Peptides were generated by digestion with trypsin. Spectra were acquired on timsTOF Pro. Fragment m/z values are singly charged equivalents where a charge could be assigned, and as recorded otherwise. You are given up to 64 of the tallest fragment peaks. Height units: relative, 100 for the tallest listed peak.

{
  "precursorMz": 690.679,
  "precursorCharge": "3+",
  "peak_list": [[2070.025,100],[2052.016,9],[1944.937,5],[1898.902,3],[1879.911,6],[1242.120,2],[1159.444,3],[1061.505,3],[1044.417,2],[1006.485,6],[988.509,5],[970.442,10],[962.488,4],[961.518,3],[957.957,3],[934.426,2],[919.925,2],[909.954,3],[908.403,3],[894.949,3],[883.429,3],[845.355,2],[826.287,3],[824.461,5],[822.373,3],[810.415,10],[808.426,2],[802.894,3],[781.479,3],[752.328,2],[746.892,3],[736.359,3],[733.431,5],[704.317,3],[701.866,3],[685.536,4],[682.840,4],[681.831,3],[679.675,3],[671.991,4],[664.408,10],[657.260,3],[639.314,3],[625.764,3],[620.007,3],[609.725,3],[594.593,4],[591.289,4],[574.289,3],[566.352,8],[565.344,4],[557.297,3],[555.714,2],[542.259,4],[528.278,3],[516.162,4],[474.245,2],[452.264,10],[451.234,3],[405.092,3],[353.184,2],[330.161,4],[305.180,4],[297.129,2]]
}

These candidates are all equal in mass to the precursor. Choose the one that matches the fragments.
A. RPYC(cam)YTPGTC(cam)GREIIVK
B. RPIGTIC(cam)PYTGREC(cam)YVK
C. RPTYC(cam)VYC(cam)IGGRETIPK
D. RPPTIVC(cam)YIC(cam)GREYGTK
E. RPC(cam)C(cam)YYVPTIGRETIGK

Candidate D, RPPTIVC(cam)YIC(cam)GREYGTK. Compare the matched b and y ions: 0 for A, 0 for B, 0 for C, 9 for D and 0 for E.

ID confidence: 99%
Peak annotations:
305.180  y3
452.264  b4
542.259  y9++
565.344  b5
664.408  b6
736.359  y6-NH3
810.415  y7
824.461  b7
883.429  b14++
970.442  y8
2070.025  precursor